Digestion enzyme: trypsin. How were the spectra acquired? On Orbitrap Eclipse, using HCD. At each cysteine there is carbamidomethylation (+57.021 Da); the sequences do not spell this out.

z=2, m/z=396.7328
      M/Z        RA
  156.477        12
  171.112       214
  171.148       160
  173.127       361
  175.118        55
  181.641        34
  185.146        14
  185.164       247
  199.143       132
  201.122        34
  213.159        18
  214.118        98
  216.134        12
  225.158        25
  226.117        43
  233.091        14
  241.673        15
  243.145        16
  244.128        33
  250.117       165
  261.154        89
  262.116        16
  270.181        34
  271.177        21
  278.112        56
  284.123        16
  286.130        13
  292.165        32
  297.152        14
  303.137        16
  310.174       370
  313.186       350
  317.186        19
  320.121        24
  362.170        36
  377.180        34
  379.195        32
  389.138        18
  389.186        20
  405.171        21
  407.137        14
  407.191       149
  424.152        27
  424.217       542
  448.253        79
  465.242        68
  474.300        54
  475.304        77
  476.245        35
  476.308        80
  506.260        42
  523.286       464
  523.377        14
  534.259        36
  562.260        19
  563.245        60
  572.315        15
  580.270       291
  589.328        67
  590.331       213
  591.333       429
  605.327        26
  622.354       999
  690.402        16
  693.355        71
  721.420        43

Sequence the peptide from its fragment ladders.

The precursor appears at m/z 396.7328 with charge 2+; its neutral mass is 791.451 Da.

The y ions, taken from the C-terminus, build up from water plus a proton (19.018):
y2 310.174: +291.156 = possibly K + Y (order not shown)
y3 424.217: +114.043 = N
y4 523.286: +99.069 = V
y5 622.354: +99.068 = V
y6 721.420: +99.066 = V
Taking the last y ion from MH+ leaves 71.04 = A

b series (read from the N-terminus; start 1.007, a proton):
b2 171.112: +170.105 = possibly A + V, or G + L/I (order not shown)
b3 270.181: +99.069 = V

From these steps alone: AVVVN<gap 291.156>.

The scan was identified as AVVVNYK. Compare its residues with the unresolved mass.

YK accounts for the 291.156 gap (calc. 291.158).
The whole peptide comes to 791.454 Da, against 791.451 measured.

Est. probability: 0.99
Fragment annotation:
310.174,y2
424.217,y3
523.286,y4
622.354,y5
721.420,y6
171.112,b2
270.181,b3
292.165,y2-H2O
407.191,y3-NH3
506.260,y4-NH3
605.327,y5-NH3
171.148,int VV-CO
199.143,int VV
214.118,int VN
250.117,int NY-CO
278.112,int NY
313.186,int VVN
377.180,int VNY
476.245,int VVNY